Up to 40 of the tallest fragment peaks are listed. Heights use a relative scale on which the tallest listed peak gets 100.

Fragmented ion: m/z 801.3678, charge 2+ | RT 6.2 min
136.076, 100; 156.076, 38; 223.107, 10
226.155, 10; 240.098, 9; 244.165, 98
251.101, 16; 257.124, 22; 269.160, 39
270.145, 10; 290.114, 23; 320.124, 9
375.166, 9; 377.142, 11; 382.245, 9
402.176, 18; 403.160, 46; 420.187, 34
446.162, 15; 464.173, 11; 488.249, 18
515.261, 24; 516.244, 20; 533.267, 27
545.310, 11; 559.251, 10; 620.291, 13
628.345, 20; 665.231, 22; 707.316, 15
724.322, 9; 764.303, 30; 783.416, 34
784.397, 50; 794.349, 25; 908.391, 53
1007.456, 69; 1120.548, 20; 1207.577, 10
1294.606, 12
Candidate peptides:
  GSYSSIVNSSSSSDPK | confident
Mods: none
Cleavages seen: 9 of 15
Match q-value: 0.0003
Identified fragments: 136.076: imm. Y, 223.107: internal-SY-CO, 226.155: y2-H2O, 244.165: y2, 251.101: internal-SY, 290.114: b3-H2O, 377.142: b4-H2O, 464.173: b5-H2O, 620.291: y6, 707.316: y7, 794.349: y8, 908.391: y9, 1007.456: y10, 1120.548: y11, 1207.577: y12, 1294.606: y13

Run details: Conditions of this sample: material: cells. The proteins were cleaved with trypsin. The instrument was Orbitrap Fusion Lumos.